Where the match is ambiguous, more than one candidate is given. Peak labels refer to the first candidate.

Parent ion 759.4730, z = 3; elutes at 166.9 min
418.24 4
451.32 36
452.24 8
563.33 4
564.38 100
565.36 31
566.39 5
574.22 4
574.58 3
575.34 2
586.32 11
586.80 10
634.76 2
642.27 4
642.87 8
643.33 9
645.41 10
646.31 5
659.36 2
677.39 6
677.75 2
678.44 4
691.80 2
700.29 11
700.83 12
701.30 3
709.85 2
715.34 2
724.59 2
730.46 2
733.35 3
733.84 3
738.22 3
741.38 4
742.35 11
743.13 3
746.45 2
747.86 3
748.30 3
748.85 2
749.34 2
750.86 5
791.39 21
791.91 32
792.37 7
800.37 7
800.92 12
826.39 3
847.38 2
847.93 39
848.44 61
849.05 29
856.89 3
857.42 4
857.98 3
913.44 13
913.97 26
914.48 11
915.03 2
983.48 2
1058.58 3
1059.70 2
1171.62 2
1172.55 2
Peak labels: 451.32 (y1 +K(tmtpro)) | 564.38 (y2 +I) | 677.39 (y3 +I) | 418.24 (b1 +(tmtpro)-I) | 574.22 (b3 +GV) | 645.41 (b4 +A) | 1058.58 (b8) | 1171.62 (b9 +I) | 586.32 (b9(2+)) | 643.33 (b10(2+) +L) | 700.83 (b11(2+) +D) | 800.92 (b13(2+) +LS) | 913.97 (b15(2+) +II) | 746.45 (y4-18) | 791.39 (b13-18(2+)) | 847.93 (b14-18(2+)) | 452.24 (y1 isotope) | 565.36 (y2 isotope) | 646.31 (b4 isotope) | 1059.70 (b8 isotope) | 1172.55 (b9 isotope)
Top candidate: (tmtpro)-IGVAIGDQILDLSIIK(tmtpro)
Estimated confidence: secure
Other contenders: nothing close
Mods: a TMTpro tag on the N-terminus and a TMTpro tag on K16; Formula: C92[13C]14H184N20[15N]4O29; Calculated mass: 2275.4012 Da; Error: -1.8 ppm; Share of listed intensity explained: 54%; Bonds covered: 10 of 15; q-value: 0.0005; From protein: Fumarylacetoacetase (FAH, P16930); Location: 32-47; Precursor neutral mass: 2275.397 Da; Stretches of unproven order: G2-V3, I5-Q8, L12-S13

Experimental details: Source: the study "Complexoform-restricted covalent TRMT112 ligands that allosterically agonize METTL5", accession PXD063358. Organism(s): Homo sapiens. Digested with trypsin. These are CID spectra. Low-resolution MS/MS; allow 0.5 m/z on fragment masses.